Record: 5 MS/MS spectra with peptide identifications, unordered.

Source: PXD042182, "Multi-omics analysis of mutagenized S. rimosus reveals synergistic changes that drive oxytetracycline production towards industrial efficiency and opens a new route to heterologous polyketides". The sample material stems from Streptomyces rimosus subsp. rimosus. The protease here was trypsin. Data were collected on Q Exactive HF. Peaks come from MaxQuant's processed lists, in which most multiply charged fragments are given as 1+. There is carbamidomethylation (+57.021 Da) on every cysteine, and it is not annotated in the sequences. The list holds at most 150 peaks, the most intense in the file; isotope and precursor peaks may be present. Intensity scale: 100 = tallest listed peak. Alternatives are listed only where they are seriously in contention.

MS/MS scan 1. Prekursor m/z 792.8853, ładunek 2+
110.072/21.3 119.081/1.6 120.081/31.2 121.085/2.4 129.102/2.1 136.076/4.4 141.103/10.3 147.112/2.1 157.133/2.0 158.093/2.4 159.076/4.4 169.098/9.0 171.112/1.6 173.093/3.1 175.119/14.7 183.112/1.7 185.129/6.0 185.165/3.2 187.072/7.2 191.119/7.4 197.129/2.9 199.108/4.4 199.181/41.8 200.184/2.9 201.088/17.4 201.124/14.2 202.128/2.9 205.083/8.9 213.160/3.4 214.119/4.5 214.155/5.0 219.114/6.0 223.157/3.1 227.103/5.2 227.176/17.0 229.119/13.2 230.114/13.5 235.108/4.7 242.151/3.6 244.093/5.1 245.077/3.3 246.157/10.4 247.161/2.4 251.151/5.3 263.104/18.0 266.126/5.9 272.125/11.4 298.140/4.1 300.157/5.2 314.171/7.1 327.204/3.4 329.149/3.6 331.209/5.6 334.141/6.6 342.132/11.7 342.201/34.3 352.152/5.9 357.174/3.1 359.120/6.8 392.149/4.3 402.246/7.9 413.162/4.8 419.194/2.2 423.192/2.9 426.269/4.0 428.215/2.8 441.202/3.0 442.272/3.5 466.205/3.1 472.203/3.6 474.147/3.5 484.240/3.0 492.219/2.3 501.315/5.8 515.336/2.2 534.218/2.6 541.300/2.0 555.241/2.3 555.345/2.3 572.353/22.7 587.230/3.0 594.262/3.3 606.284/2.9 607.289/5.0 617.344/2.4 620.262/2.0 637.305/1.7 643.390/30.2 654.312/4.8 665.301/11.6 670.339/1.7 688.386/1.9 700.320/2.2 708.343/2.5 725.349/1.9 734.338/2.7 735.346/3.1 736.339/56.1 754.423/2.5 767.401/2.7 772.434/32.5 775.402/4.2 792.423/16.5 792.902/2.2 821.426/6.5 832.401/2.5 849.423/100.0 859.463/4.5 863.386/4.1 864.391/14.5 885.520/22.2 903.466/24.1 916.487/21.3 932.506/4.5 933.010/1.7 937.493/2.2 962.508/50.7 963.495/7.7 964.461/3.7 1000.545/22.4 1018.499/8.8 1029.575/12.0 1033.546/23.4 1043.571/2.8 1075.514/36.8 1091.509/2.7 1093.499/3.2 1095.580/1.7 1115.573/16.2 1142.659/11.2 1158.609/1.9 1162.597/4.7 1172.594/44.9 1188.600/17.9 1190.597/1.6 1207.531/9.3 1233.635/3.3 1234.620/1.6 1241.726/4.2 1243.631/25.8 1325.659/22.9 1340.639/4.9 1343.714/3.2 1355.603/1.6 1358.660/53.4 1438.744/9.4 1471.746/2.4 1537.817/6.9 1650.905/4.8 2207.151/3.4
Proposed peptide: HQAEQAALIAEAFDA
Probability: 0.99
Other candidates: none close
Molecular formula: C69H105N19O24 | Precursor error: -1.2 ppm | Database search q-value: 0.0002 | Observed mass: 1583.756 Da
Peak labels: y2 at 205.083, y3 at 352.152, y4 at 423.192, b2 at 266.126, b4 at 466.205, b5 at 594.262, b6 at 665.301, b7 at 736.339, b8 at 849.423, b9 at 962.508, b10 at 1033.546, b11 at 1162.597, b12 at 1233.635, y2-18 at 187.072, y3-18 at 334.141, y5-18 at 534.218, b8-17 at 832.401, a6 at 637.305, a7 at 708.343, a8 at 821.426, int(AEA) at 272.125, int(IAE) at 314.171, int(QAE) at 329.149, int(AEAF) at 419.194, imm(H) at 110.072, imm(F) at 120.081, imm(F) isotope at 121.085

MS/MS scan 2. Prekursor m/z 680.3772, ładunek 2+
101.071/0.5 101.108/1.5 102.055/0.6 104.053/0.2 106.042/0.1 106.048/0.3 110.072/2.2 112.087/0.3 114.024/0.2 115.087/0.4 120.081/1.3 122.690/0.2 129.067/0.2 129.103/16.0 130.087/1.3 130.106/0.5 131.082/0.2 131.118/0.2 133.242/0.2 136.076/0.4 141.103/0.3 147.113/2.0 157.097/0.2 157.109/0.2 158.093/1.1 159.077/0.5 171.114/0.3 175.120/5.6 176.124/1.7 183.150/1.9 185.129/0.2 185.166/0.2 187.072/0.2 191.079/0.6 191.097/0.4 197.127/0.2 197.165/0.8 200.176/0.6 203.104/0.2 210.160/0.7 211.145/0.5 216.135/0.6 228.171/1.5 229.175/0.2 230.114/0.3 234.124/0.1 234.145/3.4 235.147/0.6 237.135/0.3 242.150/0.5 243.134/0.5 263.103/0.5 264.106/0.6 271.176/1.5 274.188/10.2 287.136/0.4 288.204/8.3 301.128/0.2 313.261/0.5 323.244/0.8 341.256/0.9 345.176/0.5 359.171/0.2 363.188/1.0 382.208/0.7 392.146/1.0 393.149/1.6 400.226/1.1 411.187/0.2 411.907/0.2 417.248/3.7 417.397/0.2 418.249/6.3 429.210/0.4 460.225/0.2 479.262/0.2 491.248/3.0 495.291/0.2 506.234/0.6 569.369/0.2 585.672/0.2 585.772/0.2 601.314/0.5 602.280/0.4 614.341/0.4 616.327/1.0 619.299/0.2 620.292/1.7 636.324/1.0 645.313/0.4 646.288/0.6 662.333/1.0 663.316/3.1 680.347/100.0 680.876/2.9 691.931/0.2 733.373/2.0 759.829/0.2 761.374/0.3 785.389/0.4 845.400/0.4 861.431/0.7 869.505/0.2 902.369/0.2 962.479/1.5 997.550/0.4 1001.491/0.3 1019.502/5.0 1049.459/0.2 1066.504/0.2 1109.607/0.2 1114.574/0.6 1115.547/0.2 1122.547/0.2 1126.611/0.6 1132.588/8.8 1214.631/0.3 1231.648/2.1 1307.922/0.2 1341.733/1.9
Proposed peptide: KVLGTQLEGAESK
Probability: 0.99
Other candidates: none close
Molecular formula: C58H102N16O21 | Precursor error: -0.5 ppm | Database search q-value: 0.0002 | Observed mass: 1358.740 Da
Peak labels: y1 at 147.113, y2 at 234.145, y3 at 363.188, y5 at 491.248, y6 at 620.292, y7 at 733.373, y8 at 861.431, y9 at 962.479, y10 at 1019.502, y11 at 1132.588, y12 at 1231.648, y12^2 at 616.327, b2 at 228.171, b3 at 341.256, b8 at 869.505, b11 at 1126.611, y1-18 at 129.103, y1-17 at 130.087, y2-18 at 216.135, y3-18 at 345.176, y6-18 at 602.280, y10-18 at 1001.491, y11-18 at 1114.574, y12-17 at 1214.631, b2-18 at 210.160, b2-17 at 211.145, b3-18 at 323.244, a1 at 101.108, a2 at 200.176, a3 at 313.261, int(GTQ) at 287.136, imm(Q) at 101.071, imm(E) at 102.055, y1-18 isotope at 130.106, b2 isotope at 229.175, y2 isotope at 235.147

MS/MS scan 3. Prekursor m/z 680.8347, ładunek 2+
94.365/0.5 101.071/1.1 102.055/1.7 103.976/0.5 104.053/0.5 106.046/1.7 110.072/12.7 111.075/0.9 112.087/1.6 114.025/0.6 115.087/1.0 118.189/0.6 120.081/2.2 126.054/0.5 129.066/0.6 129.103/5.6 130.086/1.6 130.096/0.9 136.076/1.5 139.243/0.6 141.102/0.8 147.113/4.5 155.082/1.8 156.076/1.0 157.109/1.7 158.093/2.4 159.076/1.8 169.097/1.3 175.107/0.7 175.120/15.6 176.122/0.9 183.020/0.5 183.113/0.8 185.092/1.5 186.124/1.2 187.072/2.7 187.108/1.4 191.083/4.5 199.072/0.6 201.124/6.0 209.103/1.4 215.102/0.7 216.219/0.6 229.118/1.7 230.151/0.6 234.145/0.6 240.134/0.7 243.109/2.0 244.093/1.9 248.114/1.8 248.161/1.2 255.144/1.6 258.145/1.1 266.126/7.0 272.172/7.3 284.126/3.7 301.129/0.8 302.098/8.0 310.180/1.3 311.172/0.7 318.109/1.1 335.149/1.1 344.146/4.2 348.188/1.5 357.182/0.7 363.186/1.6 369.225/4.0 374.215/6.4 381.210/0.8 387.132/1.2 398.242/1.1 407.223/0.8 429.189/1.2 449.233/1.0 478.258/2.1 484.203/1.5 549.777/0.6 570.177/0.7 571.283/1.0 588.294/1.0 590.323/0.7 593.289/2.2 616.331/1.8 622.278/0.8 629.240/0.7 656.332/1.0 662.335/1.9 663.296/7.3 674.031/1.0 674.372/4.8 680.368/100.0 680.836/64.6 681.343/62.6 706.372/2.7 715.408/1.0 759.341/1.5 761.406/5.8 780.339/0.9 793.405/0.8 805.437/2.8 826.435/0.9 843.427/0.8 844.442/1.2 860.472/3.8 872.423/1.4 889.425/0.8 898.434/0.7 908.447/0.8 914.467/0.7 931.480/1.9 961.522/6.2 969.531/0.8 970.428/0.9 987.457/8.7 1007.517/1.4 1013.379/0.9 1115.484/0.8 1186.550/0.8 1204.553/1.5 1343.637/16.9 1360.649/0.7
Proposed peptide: RACEELIDQAR
Probability: 0.99
Other candidates: none close
Molecular formula: C54H93N19O20S | Precursor error: -1.2 ppm | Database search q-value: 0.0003 | Observed mass: 1359.655 Da
Peak labels: y1 at 175.120, y3 at 374.215, y6 at 715.408, y7 at 844.442, y10 at 1204.553, b6 at 759.341, b7 at 872.423, b8 at 987.457, b10 at 1186.550, y1-18 at 157.109, y1-17 at 158.093, y3-17 at 357.182, y7-18 at 826.435, b5-17 at 629.240, b8-17 at 970.428, precursor^2 at 680.836, imm(Q) at 101.071, imm(E) at 102.055, imm(R-17) at 112.087, y1 isotope at 176.122, precursor^2 isotope at 681.343

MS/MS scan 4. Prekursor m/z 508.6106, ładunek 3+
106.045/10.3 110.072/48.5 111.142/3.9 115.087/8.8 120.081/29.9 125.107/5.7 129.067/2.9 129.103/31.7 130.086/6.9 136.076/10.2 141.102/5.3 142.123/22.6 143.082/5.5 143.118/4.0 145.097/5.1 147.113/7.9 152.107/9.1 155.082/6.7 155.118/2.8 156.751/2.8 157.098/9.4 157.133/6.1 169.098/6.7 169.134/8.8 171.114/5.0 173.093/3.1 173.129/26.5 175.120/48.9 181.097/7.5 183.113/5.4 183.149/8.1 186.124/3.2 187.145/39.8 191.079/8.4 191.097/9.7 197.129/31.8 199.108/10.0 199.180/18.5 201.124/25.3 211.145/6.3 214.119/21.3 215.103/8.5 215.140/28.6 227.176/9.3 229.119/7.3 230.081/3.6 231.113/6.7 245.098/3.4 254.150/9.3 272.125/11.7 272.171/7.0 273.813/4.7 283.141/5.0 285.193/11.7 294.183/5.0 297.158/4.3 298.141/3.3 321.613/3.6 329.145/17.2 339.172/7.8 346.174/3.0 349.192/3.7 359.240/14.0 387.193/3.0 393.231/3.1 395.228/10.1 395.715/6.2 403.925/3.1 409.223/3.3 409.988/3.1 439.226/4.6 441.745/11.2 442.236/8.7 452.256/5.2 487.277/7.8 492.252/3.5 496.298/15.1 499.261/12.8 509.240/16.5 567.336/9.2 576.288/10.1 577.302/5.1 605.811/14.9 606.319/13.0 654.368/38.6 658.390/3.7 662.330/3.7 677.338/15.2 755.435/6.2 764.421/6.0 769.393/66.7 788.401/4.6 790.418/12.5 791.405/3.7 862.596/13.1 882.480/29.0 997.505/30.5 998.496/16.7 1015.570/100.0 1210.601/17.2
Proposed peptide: LTVGGVDLDSAHALR
Probability: 0.99
Other candidates: none close
Molecular formula: C65H110N20O22 | Precursor error: -0.3 ppm | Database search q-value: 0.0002 | Observed mass: 1522.810 Da
Peak labels: y1 at 175.120, y3 at 359.240, y4 at 496.298, y5 at 567.336, y6 at 654.368, y7 at 769.393, y8 at 882.480, y8^2 at 441.745, y9 at 997.505, y9^2 at 499.261, y11^2 at 577.302, y12 at 1210.601, y12^2 at 605.811, b2 at 215.140, b8 at 755.435, b2-18 at 197.129, a2 at 187.145, int(VGG) at 214.119, int(GVD) at 272.125, int(GGVD) at 329.145, imm(H) at 110.072

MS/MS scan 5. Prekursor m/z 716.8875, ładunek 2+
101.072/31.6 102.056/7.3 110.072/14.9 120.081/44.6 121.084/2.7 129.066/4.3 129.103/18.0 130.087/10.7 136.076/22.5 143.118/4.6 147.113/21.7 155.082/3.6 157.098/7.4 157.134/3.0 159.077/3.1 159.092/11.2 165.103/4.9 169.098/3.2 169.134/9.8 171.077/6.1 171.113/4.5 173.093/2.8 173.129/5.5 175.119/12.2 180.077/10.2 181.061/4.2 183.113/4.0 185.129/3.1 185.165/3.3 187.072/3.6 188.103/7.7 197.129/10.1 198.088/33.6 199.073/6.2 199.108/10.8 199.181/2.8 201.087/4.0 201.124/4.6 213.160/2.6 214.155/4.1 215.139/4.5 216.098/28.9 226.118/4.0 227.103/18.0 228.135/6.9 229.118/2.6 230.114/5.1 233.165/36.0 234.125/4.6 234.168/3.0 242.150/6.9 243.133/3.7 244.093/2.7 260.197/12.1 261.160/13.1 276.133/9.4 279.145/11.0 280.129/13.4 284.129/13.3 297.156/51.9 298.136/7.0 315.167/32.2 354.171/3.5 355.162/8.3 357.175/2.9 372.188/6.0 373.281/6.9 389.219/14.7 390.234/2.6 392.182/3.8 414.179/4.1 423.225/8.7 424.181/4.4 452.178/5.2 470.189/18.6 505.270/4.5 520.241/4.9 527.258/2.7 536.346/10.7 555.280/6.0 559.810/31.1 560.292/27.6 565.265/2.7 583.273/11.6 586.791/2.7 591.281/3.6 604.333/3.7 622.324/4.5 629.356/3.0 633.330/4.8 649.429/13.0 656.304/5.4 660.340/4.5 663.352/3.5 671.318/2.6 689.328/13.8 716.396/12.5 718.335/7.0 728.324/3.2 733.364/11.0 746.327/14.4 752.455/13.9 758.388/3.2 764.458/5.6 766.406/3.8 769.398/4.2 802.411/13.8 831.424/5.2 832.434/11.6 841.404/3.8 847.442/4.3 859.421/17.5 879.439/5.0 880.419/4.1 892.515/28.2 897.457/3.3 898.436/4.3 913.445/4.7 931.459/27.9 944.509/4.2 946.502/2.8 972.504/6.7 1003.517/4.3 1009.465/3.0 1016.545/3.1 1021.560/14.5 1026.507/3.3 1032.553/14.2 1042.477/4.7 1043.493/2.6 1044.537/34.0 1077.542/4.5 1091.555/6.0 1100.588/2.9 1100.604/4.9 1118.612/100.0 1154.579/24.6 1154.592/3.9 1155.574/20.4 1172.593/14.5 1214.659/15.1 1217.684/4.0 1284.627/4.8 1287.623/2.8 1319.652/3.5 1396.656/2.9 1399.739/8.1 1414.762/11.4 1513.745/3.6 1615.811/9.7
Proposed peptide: QSVPEGADLYLLK
Probability: 0.99
Other candidates: none close
Molecular formula: C65H105N15O21 | Precursor error: -0.3 ppm | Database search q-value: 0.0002 | Observed mass: 1431.760 Da
Peak labels: y1 at 147.113, y2 at 260.197, y3 at 373.281, y4 at 536.346, y5 at 649.429, y6 at 764.458, y8 at 892.515, y9 at 1021.560, y10 at 1118.612, y10^2 at 559.810, y11 at 1217.684, b2 at 216.098, b3 at 315.167, y1-18 at 129.103, y1-17 at 130.087, y10-18 at 1100.604, b2-18 at 198.088, b2-17 at 199.073, b3-18 at 297.156, b10-18 at 1042.477, a1 at 101.072, a2 at 188.103, int(GAD) at 244.093, int(PEGA) at 355.162, int(GADL) at 357.175, int(DLY) at 392.182, int(PEGAD) at 470.189, int(DLYL) at 505.270, int(PEGADL) at 583.273, imm(E) at 102.056, imm(Y) at 136.076